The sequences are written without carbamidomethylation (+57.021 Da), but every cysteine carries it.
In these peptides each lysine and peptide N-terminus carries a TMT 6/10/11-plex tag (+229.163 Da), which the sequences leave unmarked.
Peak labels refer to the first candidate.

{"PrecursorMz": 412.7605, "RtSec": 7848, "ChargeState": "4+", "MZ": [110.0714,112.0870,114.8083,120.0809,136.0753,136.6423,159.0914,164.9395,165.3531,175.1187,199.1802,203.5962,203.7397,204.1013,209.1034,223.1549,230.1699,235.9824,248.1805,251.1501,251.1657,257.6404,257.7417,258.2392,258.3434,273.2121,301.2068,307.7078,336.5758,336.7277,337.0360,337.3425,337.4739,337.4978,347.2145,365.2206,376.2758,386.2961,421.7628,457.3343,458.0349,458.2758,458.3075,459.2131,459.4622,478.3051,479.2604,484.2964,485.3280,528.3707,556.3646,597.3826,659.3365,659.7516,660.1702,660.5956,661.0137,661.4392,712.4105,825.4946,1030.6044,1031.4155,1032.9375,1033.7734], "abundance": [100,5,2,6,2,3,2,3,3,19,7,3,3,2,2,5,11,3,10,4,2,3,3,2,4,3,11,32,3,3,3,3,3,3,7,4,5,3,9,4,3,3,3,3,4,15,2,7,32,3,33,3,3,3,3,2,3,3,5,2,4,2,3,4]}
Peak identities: 175.1187 [y1 +R]; 251.1657 [y4^2 +GLR]; 307.7078 [y5^2 +L]; 365.2206 [y6^2 +D]; 421.7628 [y7^2 +L]; 478.3051 [y8^2 +L]; 301.2068 [b1 +A]; 485.3280 [b3 +LA]; 556.3646 [b4 +A]; 347.2145 [b5^2 +H]; 484.2964 [y4-17]; 597.3826 [y5-17]; 712.4105 [y6-17]; 825.4946 [y7-17]; 273.2121 [a1]; 386.2961 [a2]; 457.3343 [a3]; 528.3707 [a4]; 209.1034 [int(AH)]; 223.1549 [int(HL-28)]; 251.1501 [int(HL)]; 479.2604 [int(HLLD)]; 110.0714 [immonium H]; 112.0870 [immonium R-17]; 230.1699 [cleaved tag]
Peptide: ALAAHLLDLGLRR, almost certain
Mods: only the fixed ones | Molecular formula: C71[13C]4H131N22[15N]O18 | Monoisotopic mass: 1647.0147 Da | Precursor mass error: -1.1 ppm | Explained intensity: 72% | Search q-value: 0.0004 | Source protein: Dynein axonemal assembly factor 5 (Dnaaf5, B9EJR8) | Position in protein: 92-104

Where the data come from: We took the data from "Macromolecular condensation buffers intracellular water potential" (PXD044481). Sample source (organism): Mus musculus. Primary mouse lung fibroblasts were adapted for two weeks to different temperatures and medium osmolarities to study proteome and phosphoproteome adaptation to changes in water potential. Ten samples (five conditions in duplicate) were TMT-labelled, pooled and fractionated. Conditions of this sample: material: primary lung fibroblasts; tmt channels: control, hypoosmotic, hyperosmotic, low temperature, high temperature (duplicates) mixed in one run. enzyme=trypsin. Instrument and fragmentation method: Q Exactive, HCD.